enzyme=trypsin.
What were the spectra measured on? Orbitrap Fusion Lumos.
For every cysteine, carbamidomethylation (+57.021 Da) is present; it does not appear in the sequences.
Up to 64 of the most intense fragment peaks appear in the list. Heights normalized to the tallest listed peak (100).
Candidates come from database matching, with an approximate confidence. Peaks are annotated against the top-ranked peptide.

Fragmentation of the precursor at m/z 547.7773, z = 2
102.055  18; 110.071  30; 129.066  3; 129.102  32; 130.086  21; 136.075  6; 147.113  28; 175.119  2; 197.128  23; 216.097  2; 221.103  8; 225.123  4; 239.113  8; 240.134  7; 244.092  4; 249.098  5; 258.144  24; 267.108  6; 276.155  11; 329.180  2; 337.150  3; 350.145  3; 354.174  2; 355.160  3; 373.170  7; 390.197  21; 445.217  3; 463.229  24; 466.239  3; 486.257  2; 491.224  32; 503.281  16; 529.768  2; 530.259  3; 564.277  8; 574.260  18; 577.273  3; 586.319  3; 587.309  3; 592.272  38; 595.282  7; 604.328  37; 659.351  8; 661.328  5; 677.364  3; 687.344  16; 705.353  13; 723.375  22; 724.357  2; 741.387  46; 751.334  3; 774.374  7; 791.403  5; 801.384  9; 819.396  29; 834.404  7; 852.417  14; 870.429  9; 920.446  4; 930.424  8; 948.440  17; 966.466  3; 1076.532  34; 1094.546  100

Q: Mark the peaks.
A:
| m/z | ion |
|---|---|
| 147.113 | y1 +K |
| 276.155 | y2 +E |
| 390.197 | y3 +N |
| 503.281 | y4 +L |
| 604.328 | y5 +T |
| 741.387 | y6 +H |
| 870.429 | y7 +E |
| 225.123 | b2 +[-17.0265]-QI |
| 491.224 | b4 +EH |
| 592.272 | b5 +T |
| 705.353 | b6 +L |
| 819.396 | b7 +N |
| 948.440 | b8 +E |
| 129.102 | y1-H2O |
| 130.086 | y1-NH3 |
| 258.144 | y2-H2O |
| 373.170 | y3-NH3 |
| 486.257 | y4-NH3 |
| 586.319 | y5-H2O |
| 723.375 | y6-H2O |
| 724.357 | y6-NH3 |
| 852.417 | y7-H2O |
| 574.260 | b5-H2O |
| 687.344 | b6-H2O |
| 801.384 | b7-H2O |
| 930.424 | b8-H2O |
| 197.128 | a2 |
| 463.229 | a4 |
| 564.277 | a5 |
| 677.364 | a6 |
| 791.403 | a7 |
| 920.446 | a8 |
| 1094.546 | prec |
| 216.097 | int. NE-CO |
| 221.103 | int. HT-H2O |
| 239.113 | int. HT |
| 244.092 | int. NE |
| 249.098 | int. EH-H2O |
| 267.108 | int. EH |
| 329.180 | int. TLN |
| 466.239 | int. HTLN |
| 102.055 | Imm-E |
| 110.071 | Imm-H |

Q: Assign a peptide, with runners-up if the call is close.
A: [-17.0265]-QIEHTLNEK (0.99)